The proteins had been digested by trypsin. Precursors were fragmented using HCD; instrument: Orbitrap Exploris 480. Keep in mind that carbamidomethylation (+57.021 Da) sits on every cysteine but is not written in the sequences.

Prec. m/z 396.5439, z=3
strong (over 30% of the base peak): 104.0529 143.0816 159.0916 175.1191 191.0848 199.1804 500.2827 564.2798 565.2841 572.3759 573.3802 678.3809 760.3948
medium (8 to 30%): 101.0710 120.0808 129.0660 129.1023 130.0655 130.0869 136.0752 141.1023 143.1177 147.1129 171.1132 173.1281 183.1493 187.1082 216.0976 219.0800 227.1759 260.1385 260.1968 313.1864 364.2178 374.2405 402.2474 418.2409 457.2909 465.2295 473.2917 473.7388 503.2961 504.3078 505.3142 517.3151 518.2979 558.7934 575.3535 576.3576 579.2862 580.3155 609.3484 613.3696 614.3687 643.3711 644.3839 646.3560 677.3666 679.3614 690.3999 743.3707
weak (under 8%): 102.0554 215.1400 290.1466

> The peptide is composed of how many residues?
The peptide is 10 residues long.

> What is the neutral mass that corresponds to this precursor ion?
The value is 1186.610 Da, the product of (m/z − 1.00728) and 3.

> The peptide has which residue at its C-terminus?
The residue is arginine (R).

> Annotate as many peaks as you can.
175.1191 → y1 +R
290.1466 → y2 +D
418.2409 → y3 +K
517.3151 → y4 +V
646.3560 → y5 +E
760.3948 → y6 +N
473.7388 → y7(2+) +W
558.7934 → y9(2+) +GL
129.0660 → b2 +AG
500.2827 → y4-NH3
743.3707 → y6-NH3
465.2295 → y7-NH3(2+)
101.0710 → a2
102.0554 → immonium E
159.0916 → immonium W

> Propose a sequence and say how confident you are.
AGLWNEVKDR 99%

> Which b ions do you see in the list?
b2.

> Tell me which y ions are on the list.
y1, y2, y3, y4, y5, y6, y7 and y9.

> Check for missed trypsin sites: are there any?
1 missed: after K8.

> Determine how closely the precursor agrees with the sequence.
Theory gives m/z 396.5438; the error is then +0.3 ppm.